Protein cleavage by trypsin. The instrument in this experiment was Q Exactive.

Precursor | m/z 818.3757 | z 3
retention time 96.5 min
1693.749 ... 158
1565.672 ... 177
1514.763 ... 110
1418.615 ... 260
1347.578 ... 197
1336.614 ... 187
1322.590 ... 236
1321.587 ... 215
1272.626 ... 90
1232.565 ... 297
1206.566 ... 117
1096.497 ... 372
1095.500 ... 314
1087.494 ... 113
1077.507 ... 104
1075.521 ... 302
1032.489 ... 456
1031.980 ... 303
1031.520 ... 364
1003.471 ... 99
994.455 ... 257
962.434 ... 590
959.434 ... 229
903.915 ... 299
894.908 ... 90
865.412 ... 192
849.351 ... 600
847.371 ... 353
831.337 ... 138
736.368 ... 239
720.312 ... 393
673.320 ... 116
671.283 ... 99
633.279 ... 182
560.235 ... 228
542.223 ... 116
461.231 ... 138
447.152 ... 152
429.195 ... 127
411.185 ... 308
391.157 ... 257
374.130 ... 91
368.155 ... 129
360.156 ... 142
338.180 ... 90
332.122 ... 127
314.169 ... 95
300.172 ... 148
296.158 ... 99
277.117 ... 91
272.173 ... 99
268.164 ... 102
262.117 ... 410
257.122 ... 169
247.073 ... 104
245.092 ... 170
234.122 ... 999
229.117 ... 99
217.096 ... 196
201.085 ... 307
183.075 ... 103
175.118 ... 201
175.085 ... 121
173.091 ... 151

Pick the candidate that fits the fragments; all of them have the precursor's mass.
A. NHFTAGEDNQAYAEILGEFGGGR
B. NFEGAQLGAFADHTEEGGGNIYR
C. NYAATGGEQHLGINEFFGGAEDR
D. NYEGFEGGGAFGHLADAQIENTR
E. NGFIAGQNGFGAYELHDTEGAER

Answer: B, NFEGAQLGAFADHTEEGGGNIYR.

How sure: near certain, 99%
Peak annotations:
- y1, 175.118
- a2, 234.122
- b2-NH3, 245.092
- internal-GAQ, 257.122
- b2, 262.117
- internal-FE, 277.117
- y2, 338.180
- internal-HTE, 368.155
- b3-NH3, 374.130
- b3, 391.157
- b13-NH3^2, 671.283
- y7, 736.368
- y16^2, 847.371
- y8, 865.412
- y17-H2O^2, 894.908
- y17^2, 903.915
- y18-NH3^2, 959.434
- y9, 994.455
- y19^2, 1003.471
- y20^2, 1031.980
- y20^2 M+1, 1032.489
- y10-H2O, 1077.507
- y21-H2O^2, 1087.494
- y10, 1095.500
- y21^2, 1096.497
- y11, 1232.565
- y12, 1347.578
- y13, 1418.615
- y14, 1565.672
- y16, 1693.749